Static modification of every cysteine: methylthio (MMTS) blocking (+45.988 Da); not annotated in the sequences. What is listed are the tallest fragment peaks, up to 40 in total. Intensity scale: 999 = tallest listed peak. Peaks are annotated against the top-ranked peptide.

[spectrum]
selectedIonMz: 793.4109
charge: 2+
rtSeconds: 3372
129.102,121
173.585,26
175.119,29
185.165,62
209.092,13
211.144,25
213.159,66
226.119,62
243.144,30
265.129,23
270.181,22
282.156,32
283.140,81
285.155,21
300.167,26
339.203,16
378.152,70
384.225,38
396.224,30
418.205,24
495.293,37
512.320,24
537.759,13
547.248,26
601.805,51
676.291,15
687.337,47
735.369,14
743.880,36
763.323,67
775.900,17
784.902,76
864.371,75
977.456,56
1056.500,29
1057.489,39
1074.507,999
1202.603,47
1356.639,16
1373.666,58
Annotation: 175.119 y1 +R, 418.205 y3 +NE, 547.248 y4 +E, 676.291 y5 +E, 763.323 y6 +S, 864.371 y7 +T, 977.456 y8 +L, 1074.507 y9 +P, 537.759 y9++, 1202.603 y10 +K, 601.805 y10++, 1373.666 y12 +GN, 687.337 y12++, 743.880 y13++ +L, 213.159 b2 +VL, 270.181 b3 +G, 384.225 b4 +N, 512.320 b5 +K, 1056.500 y9-H2O, 1057.489 y9-NH3, 1356.639 y12-NH3, 735.369 y13-NH3++, 495.293 b5-NH3, 185.165 a2, 784.902 p-NH3++, 211.144 int. PL, 243.144 int. NK, 285.155 int. LGN, 300.167 int. GNK
Rank 1: VLGNKPLTSEENER
ID confidence: 99%
Mods: none; Molecular formula: C66H112N20O25; Precursor error: -2.2 ppm; Backbone bonds with an ion: 12 of 13; Protein match: Predicted gene 5938 (Gm5938, A2AEN9); Residues: 124-137; Protein's organism: Mus musculus; Peptide ends: one end was not made by the enzyme; Order not fixed by the main ion series: N12-E13

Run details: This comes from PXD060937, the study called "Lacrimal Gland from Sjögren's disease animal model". Sampled organism(s): Mus musculus. Recorded for this sample: material: lacrimal gland; strain: BALB/c; health: healthy control; time: 38 weeks of age; extract: urea lysate, S-Trap tryptic digest. Cleavage enzyme: trypsin. The measurements used Orbitrap Fusion ETD as the mass spectrometer and HCD for fragmentation.